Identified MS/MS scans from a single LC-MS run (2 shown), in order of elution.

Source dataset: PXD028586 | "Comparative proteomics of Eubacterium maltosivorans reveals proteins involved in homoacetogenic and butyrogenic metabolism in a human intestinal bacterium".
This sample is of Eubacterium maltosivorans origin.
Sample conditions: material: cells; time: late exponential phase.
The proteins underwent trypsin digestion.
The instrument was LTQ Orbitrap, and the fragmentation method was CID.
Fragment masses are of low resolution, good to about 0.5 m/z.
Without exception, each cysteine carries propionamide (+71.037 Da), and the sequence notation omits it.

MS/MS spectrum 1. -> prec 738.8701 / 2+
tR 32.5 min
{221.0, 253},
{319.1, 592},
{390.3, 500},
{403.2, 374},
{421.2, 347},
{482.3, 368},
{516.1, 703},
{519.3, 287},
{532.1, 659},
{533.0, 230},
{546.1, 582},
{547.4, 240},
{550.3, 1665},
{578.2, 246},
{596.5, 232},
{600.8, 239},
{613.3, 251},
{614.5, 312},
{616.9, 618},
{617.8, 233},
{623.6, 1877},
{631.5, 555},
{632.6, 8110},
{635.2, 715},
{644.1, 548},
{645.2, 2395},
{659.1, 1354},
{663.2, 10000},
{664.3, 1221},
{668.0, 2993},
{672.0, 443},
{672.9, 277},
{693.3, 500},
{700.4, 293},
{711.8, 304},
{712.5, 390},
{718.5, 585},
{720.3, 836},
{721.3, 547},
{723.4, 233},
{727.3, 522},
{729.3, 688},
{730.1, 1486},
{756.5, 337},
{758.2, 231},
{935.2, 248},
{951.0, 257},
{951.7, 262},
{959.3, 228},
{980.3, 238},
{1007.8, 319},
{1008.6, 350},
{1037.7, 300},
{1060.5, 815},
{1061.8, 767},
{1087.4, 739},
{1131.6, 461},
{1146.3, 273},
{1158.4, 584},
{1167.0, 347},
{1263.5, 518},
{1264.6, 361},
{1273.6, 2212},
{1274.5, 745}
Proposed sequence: AAAPEGFDSIKAN[+0.9840]GK - 98%
Observed mass: 1475.726 Da
What each peak is: 319.1 is y3 | 390.3 is y4 | 519.3 is y10²⁺ | 613.3 is y6-H2O | 623.6 is y12-H2O²⁺ | 632.6 is y12²⁺ | 644.1 is b7 | 659.1 is y13-H2O²⁺ | 668.0 is y13²⁺ | 700.4 is y7-H2O | 730.1 is precursor-H2O²⁺ | 959.3 is b10 | 1087.4 is b11 | 1158.4 is b12 | 1263.5 is y12 | 1264.6 is y12 M+1 | 1273.6 is b13 | 1274.5 is b13 M+1

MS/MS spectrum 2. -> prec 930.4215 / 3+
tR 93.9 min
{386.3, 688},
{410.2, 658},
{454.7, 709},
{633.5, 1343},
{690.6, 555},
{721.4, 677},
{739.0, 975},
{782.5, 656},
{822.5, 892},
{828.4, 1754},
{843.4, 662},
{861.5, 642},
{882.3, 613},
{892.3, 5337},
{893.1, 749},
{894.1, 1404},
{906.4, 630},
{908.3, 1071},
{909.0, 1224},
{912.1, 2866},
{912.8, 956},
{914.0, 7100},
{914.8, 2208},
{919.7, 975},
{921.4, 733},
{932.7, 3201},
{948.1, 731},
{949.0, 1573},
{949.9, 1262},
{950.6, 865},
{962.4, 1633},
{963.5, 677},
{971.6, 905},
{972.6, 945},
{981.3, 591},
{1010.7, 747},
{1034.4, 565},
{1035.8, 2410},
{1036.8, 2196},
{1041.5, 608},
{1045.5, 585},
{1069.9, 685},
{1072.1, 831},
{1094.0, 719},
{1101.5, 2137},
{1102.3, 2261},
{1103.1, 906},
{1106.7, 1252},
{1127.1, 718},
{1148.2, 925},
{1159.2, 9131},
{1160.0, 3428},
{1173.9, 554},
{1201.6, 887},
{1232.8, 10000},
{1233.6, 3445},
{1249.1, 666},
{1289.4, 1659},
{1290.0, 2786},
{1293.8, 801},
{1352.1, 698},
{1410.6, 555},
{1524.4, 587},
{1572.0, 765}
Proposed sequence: GGPIFDMEDGDM[+15.9949]EIGMGIHGEPGVRR at M+1 - 85% / GGPIFDMEDGDMEIGM[+15.9949]GIHGEPGVRR at M+1 - 5%
The doubt is over which residue is modified.
Observed mass: 2788.243 Da (M+1 peak)
What each peak is for the leading candidate: 633.5 is y12²⁺ | 822.5 is y22³⁺ | 828.4 is y15²⁺ | 892.3 is y24³⁺ | 914.0 is y17²⁺ | 932.7 is b18-H2O²⁺ | 962.4 is b9 | 963.5 is b9 M+1 | 971.6 is y18²⁺ | 1035.8 is y19²⁺ | 1094.0 is b21-H2O²⁺ | 1101.5 is y20²⁺ | 1159.2 is y21²⁺ | 1232.8 is y22²⁺ | 1289.4 is y23²⁺ | 1410.6 is b13